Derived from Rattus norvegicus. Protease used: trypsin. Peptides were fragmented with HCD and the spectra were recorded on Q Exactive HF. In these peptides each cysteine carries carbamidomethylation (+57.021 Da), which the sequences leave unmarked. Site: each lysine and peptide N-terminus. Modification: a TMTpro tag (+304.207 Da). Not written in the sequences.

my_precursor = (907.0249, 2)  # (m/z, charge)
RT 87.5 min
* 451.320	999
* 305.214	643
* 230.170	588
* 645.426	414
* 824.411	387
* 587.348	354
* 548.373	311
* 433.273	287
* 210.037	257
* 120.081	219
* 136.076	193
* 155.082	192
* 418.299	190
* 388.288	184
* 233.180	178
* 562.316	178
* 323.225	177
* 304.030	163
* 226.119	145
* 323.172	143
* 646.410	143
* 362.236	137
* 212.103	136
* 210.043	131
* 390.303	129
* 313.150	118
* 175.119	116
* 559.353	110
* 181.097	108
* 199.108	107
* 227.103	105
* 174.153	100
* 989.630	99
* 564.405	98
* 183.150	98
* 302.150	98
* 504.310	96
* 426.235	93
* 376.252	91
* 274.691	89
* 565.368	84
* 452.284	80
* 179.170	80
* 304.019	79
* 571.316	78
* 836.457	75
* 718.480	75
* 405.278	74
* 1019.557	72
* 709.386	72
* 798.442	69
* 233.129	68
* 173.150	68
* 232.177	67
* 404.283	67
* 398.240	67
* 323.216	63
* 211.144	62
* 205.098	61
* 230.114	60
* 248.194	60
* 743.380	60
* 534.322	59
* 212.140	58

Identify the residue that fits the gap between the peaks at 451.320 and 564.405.
The spacing of 113.085 matches leucine or isoleucine (L/I), whose residue mass is 113.084.

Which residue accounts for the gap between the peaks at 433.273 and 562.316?
The observed gap, 129.043, agrees with the residue mass of glutamate (E), 129.043.

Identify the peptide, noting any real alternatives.
QEFDPTNLIK (99%)

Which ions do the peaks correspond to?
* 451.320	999 y_1
* 305.214	643 tag ion
* 230.170	588 n/a
* 645.426	414 n/a
* 824.411	387 b_4
* 587.348	354 n/a
* 548.373	311 n/a
* 433.273	287 b_1
* 210.037	257 n/a
* 120.081	219 F immonium
* 136.076	193 n/a
* 155.082	192 n/a
* 418.299	190 n/a
* 388.288	184 n/a
* 233.180	178 n/a
* 562.316	178 b_2
* 323.225	177 n/a
* 304.030	163 n/a
* 226.119	145 n/a
* 323.172	143 n/a
* 646.410	143 n/a
* 362.236	137 n/a
* 212.103	136 n/a
* 210.043	131 n/a
* 390.303	129 n/a
* 313.150	118 internal PTN
* 175.119	116 n/a
* 559.353	110 n/a
* 181.097	108 n/a
* 199.108	107 n/a
* 227.103	105 n/a
* 174.153	100 n/a
* 989.630	99 y_6
* 564.405	98 y_2
* 183.150	98 n/a
* 302.150	98 n/a
* 504.310	96 n/a
* 426.235	93 internal PTNL
* 376.252	91 n/a
* 274.691	89 n/a
* 565.368	84 n/a
* 452.284	80 n/a
* 179.170	80 n/a
* 304.019	79 n/a
* 571.316	78 n/a
* 836.457	75 n/a
* 718.480	75 n/a
* 405.278	74 a_1
* 1019.557	72 n/a
* 709.386	72 b_3
* 798.442	69 n/a
* 233.129	68 n/a
* 173.150	68 n/a
* 232.177	67 n/a
* 404.283	67 n/a
* 398.240	67 n/a
* 323.216	63 n/a
* 211.144	62 n/a
* 205.098	61 n/a
* 230.114	60 n/a
* 248.194	60 n/a
* 743.380	60 n/a
* 534.322	59 a_2
* 212.140	58 n/a

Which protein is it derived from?
Aldehyde oxidase 3 (Aox3, Q5QE80), residues 961 to 970.

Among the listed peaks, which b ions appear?
b1, b2, b3 and b4.

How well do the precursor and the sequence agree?
m/z calculated: 907.0212. Resulting error: +4.1 ppm.